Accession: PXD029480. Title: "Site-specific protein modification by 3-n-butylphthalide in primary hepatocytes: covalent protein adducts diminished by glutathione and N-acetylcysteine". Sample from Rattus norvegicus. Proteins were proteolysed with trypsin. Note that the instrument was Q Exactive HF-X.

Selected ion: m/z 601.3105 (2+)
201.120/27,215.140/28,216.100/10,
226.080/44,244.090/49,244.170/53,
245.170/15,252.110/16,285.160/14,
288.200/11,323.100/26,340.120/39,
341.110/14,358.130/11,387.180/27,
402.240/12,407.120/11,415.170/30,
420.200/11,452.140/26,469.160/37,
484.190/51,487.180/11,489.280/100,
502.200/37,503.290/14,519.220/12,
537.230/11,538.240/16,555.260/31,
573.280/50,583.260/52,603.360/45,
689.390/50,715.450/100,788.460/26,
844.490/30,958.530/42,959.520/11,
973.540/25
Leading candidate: ENNEIISNIR (99%)
Modifications: none
Elemental formula: C49H84N16O19
Mass error: -2.8 ppm
Bond coverage: 6 of 9
Organism: Rattus norvegicus
Neutral mass: 1200.606 Da
Residues the ladder does not order: E1-N2, I9-R10
Annotated peaks: {"y4": 489.28, "y6": 715.45, "b2": 244.09, "b2-H2O": 226.08, "y8": 958.53, "b3-H2O": 340.12, "b4-H2O": 469.16, "y7": 844.49, "b3-NH3": 341.11, "y3": 402.24, "b4": 487.18, "y2": 288.20, "b3": 358.13, "a2": 216.10}